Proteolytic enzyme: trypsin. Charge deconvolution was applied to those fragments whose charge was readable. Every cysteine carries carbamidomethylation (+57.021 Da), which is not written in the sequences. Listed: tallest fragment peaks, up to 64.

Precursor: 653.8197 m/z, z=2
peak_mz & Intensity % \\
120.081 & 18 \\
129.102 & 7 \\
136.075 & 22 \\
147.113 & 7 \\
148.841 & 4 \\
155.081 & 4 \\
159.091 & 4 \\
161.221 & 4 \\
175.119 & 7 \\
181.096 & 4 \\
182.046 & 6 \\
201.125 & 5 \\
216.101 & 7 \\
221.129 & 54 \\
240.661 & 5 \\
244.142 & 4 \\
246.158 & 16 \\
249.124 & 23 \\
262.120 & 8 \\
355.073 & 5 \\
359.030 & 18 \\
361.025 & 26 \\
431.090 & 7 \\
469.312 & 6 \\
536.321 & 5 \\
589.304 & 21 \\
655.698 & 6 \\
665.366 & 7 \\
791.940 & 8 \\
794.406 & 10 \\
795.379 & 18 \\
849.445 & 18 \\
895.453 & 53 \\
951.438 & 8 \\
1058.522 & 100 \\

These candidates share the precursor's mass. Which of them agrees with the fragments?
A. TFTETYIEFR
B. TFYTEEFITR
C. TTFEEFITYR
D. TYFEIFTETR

Choice B, TFYTEEFITR. Matched ions (b and y): 3 for A, 7 for B, 1 for C and 2 for D.

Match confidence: 99%
Fragment assignments:
- y1, 175.119
- y4, 536.321
- y5, 665.366
- y6, 794.406
- y7, 895.453
- y8, 1058.522
- b2, 249.124
- a2, 221.129
- F immonium, 120.081
- Y immonium, 136.075